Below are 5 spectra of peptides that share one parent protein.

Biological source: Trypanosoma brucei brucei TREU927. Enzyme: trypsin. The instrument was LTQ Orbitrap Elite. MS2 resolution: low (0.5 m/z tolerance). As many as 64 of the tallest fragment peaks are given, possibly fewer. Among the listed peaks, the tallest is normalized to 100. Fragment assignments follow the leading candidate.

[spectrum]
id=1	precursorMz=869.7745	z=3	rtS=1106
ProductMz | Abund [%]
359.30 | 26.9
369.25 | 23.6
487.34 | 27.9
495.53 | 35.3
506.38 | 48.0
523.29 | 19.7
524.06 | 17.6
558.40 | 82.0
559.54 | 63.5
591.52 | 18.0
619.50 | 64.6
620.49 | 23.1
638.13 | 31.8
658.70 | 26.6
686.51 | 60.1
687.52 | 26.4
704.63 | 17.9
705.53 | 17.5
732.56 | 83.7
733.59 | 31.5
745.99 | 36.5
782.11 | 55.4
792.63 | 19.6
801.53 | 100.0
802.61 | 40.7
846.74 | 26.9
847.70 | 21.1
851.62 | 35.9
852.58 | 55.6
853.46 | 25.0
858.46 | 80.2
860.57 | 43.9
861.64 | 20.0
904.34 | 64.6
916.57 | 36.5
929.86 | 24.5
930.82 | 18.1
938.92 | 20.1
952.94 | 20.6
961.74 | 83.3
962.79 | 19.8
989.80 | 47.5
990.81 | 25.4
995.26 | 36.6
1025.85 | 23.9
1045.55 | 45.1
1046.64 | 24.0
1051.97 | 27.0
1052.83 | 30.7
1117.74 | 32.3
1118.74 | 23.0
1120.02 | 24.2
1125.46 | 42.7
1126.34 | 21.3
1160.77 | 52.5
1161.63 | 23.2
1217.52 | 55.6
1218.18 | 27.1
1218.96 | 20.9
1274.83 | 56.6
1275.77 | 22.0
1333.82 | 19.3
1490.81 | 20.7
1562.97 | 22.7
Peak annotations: y(3)+ = 359.30 | b(3)+ = 369.25 | y(4)+ = 487.34 | b(8)++ = 495.53 | b(4)+ = 506.38 | y(9)++ = 523.29 | y(5)+ = 558.40 | a(5)+ = 591.52 | b(5)+ = 619.50 | b(5)+ isotope = 620.49 | y(11)++ = 638.13 | y(6)+ = 686.51 | y(6)+ isotope = 687.52 | b(6)+ = 732.56 | b(6)+ isotope = 733.59 | y(13)++ = 745.99 | b(13)++ = 782.11 | y(7)+ = 801.53 | y(7)+ isotope = 802.61 | b(14)++ = 846.74 | b(7)+ = 860.57 | b(7)+ isotope = 861.64 | b(15)++ = 904.34 | y(8)+ = 916.57 | b(16)++ = 961.74 | b(8)+ = 989.80 | b(8)+ isotope = 990.81 | y(17)++ = 995.26 | b(17)++ = 1025.85 | y(9)+ = 1045.55 | y(9)+ isotope = 1046.64 | y(18)++ or b(18)-H2O++ = 1051.97 | b(9)+ = 1117.74 | b(9)+ isotope = 1118.74 | y(19)++ = 1120.02 | b(19)++ = 1125.46 | b(21)++ = 1217.52 | b(11)+ = 1333.82 | y(13)+ = 1490.81 | b(13)+ = 1562.97
Putative IDs: {"RLVHLLQEQSENDEDDKAQAIR": "99%"}

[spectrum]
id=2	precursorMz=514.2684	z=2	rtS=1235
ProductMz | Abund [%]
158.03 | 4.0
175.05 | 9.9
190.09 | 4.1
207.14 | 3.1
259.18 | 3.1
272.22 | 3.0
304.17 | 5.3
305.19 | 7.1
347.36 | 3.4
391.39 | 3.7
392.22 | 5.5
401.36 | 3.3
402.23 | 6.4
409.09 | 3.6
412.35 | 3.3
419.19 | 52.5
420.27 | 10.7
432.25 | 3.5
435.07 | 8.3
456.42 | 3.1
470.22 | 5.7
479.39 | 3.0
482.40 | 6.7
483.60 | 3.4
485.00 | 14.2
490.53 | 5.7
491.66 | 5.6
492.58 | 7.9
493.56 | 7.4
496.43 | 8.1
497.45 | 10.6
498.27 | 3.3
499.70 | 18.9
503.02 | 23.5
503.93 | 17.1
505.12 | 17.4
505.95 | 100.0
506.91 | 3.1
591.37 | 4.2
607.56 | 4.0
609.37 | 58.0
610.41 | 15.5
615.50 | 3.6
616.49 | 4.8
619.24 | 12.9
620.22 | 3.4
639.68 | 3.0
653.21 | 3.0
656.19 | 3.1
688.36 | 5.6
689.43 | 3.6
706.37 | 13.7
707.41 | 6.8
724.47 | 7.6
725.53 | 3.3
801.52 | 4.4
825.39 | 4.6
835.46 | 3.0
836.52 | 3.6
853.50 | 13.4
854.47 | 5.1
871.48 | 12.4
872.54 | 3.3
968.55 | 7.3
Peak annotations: y(1)-NH3+ = 158.03 | y(1)+ = 175.05 | y(3)-NH3+ = 392.22 | b(3)-NH3+ = 402.23 | y(3)+ = 409.09 | b(3)+ = 419.19 | b(3)+ isotope = 420.27 | y(5)+ = 609.37 | y(5)+ isotope = 610.41 | b(5)+ = 619.24 | b(5)+ isotope = 620.22 | b(6)-H2O+ = 688.36 | b(6)+ = 706.37 | y(6)+ = 724.47 | y(6)+ isotope = 725.53 | b(7)-H2O+ = 835.46 | b(7)-NH3+ = 836.52 | b(7)+ = 853.50 | y(7)+ = 871.48 | y(7)+ isotope = 872.54
Putative IDs: {"RFDSISFR": "99%"}

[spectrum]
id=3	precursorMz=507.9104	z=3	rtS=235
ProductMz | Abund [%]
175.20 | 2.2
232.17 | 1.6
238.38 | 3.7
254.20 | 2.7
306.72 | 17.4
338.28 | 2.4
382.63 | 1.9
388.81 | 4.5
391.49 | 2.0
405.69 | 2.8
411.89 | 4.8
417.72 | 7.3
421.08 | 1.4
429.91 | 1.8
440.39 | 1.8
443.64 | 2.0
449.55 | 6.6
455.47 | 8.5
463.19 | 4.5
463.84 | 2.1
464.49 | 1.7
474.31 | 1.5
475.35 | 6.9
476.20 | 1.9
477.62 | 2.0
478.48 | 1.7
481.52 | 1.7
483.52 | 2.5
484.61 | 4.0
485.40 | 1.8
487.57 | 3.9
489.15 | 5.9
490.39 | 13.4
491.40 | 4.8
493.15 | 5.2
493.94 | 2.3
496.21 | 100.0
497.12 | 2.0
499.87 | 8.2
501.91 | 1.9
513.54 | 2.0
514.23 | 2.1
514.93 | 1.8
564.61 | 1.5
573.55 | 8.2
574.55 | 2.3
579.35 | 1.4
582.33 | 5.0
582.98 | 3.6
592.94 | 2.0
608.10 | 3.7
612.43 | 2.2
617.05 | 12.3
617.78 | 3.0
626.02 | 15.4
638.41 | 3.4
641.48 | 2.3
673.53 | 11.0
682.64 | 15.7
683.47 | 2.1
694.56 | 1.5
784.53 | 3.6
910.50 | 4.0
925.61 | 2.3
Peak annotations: y(1)+ = 175.20 | b(3)-H2O+ = 254.20 | y(4)++ = 306.72 | y(2)+ = 338.28 | y(7)++ = 463.19 | y(3)+ = 475.35 | y(3)+ isotope = 476.20 | b(5)+ = 496.21 | b(5)+ isotope = 497.12 | y(9)-H2O++ = 573.55 | y(9)++ = 582.33 | y(4)+ = 612.43 | y(10)-H2O++ = 617.05 | y(10)++ = 626.02 | y(11)-H2O++ = 673.53 | y(11)++ = 682.64 | b(9)+ = 910.50 | y(7)+ = 925.61
Putative IDs: {"GTLSHTPTDHHYR": "99%"}

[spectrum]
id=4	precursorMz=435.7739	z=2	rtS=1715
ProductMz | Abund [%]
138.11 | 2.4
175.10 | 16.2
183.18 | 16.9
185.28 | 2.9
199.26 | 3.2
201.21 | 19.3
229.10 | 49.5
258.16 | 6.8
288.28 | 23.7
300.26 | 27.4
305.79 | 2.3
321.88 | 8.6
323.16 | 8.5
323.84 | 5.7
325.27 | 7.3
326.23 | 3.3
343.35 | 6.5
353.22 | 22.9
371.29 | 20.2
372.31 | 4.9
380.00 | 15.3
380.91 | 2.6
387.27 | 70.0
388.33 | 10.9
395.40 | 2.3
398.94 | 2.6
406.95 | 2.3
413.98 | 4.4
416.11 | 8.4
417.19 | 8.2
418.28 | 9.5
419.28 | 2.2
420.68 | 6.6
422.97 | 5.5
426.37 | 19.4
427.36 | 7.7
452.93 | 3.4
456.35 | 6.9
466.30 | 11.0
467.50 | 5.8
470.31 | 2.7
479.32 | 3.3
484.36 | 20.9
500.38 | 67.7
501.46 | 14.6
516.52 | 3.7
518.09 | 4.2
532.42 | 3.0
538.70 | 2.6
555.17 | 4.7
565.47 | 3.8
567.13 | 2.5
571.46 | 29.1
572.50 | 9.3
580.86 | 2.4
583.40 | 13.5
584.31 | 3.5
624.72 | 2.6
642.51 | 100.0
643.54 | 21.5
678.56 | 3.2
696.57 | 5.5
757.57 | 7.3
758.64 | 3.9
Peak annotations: y(1)+ = 175.10 | a(2)+ = 201.21 | b(2)+ = 229.10 | y(2)+ = 288.28 | b(3)+ = 300.26 | y(6)++ = 321.88 | b(4)-H2O+ = 353.22 | b(4)+ = 371.29 | b(4)+ isotope = 372.31 | y(3)+ = 387.27 | y(3)+ isotope = 388.33 | a(5)+ = 456.35 | b(5)-H2O+ = 466.30 | b(5)+ = 484.36 | y(4)+ = 500.38 | y(4)+ isotope = 501.46 | b(6)-H2O+ = 565.47 | y(5)+ = 571.46 | y(5)+ isotope = 572.50 | b(6)+ = 583.40 | b(6)+ isotope = 584.31 | y(6)+ = 642.51 | y(6)+ isotope = 643.54 | b(7)-H2O+ = 678.56 | b(7)+ = 696.57 | y(7)+ = 757.57 | y(7)+ isotope = 758.64
Putative IDs: {"LDAALVIR": "99%"}

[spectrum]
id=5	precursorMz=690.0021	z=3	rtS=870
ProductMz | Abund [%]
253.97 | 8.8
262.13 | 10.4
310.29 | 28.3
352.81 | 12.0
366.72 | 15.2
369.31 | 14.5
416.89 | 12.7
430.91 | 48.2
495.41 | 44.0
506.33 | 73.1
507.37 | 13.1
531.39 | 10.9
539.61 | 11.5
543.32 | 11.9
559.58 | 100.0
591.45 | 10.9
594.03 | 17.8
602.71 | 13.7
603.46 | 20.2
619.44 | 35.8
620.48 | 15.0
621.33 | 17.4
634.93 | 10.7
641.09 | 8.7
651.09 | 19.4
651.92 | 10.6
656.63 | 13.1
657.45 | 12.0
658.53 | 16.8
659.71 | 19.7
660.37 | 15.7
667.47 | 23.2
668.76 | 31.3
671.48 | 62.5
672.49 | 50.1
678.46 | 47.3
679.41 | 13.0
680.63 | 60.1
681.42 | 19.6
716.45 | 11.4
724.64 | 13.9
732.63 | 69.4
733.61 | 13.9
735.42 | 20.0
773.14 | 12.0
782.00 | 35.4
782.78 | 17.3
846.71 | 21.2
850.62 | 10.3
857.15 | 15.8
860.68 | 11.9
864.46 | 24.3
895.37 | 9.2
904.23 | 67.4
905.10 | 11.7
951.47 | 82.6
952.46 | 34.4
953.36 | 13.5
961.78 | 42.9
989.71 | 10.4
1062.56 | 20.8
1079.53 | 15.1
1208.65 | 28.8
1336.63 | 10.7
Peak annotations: b(4)++ or y(4)++ = 253.97 | y(2)+ = 262.13 | b(5)++ = 310.29 | b(3)+ = 369.31 | b(7)++ = 430.91 | b(8)++ = 495.41 | y(4)+ = 506.33 | y(4)+ isotope = 507.37 | y(9)-H2O++ = 531.39 | b(9)++ = 559.58 | b(10)-H2O++ = 594.03 | b(5)+ = 619.44 | b(5)+ isotope = 620.48 | y(5)+ = 621.33 | b(11)-H2O++ = 658.53 | b(11)++ = 667.47 | y(11)++ = 668.76 | b(12)++ = 724.64 | b(6)+ = 732.63 | b(6)+ isotope = 733.61 | y(6)+ = 735.42 | b(13)-H2O++ or y(13)-H2O++ = 773.14 | y(13)++ or b(13)++ = 782.00 | b(14)++ = 846.71 | y(14)++ = 850.62 | b(7)+ = 860.68 | y(7)+ = 864.46 | b(15)++ = 904.23 | y(8)+ = 951.47 | y(8)+ isotope = 952.46 | b(16)++ = 961.78 | b(8)+ = 989.71 | y(9)+ = 1079.53 | y(10)+ = 1208.65 | y(11)+ = 1336.63
Putative IDs: {"RLVHLLQEQSENDEDDK": "99%"}

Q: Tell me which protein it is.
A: Methyltransferase (Tb11.02.5100, Q384U7).

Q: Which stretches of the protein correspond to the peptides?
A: LDAALVIR (222-229), RFDSISFR (270-277), GTLSHTPTDHHYR (391-403), RLVHLLQEQSENDEDDK (477-493), RLVHLLQEQSENDEDDKAQAIR (477-498).

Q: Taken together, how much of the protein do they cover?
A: 9% of the sequence (51 out of 553 residues).